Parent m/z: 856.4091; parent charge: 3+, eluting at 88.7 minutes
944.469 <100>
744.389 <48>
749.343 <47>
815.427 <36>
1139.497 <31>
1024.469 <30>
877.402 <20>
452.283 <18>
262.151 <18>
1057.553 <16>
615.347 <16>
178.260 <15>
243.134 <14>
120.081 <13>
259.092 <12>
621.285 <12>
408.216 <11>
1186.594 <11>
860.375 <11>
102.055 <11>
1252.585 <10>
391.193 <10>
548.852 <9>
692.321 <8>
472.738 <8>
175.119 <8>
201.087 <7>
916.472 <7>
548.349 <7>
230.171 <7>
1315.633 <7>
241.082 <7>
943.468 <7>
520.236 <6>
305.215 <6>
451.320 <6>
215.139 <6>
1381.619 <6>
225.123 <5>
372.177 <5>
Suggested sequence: (+304.21)-FYEAELEELDFQGATEESR (99%)
Modified residues: a TMTpro tag on the N-terminus
Mass error: +0.7 ppm
Bond coverage: 18 of 18
Measured neutral mass: 2566.205 Da
Peak assignments:
- immonium E, 102.055
- immonium F, 120.081
- y1, 175.119
- int. EA, 201.087
- int. EL-CO, 215.139
- int. EL-H2O, 225.123
- int. EE-H2O, 241.082
- int. EL, 243.134
- int. EE, 259.092
- y2, 262.151
- cleaved tag, 305.215
- int. ELE, 372.177
- y3, 391.193
- b1, 452.283
- y4, 520.236
- b2, 615.347
- y5, 621.285
- y6, 692.321
- b3, 744.389
- y7, 749.343
- b4, 815.427
- y8-NH3, 860.375
- y8, 877.402
- a5, 916.472
- b5, 944.469
- y9, 1024.469
- b6, 1057.553
- y10, 1139.497
- b7, 1186.594
- y11, 1252.585
- b8, 1315.633
- y12, 1381.619

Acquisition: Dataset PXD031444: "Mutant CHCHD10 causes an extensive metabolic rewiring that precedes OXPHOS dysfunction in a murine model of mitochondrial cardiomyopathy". The sample material stems from Mus musculus. The sample: material: heart. The proteins had been digested by trypsin. Setup: Orbitrap Fusion Lumos, HCD.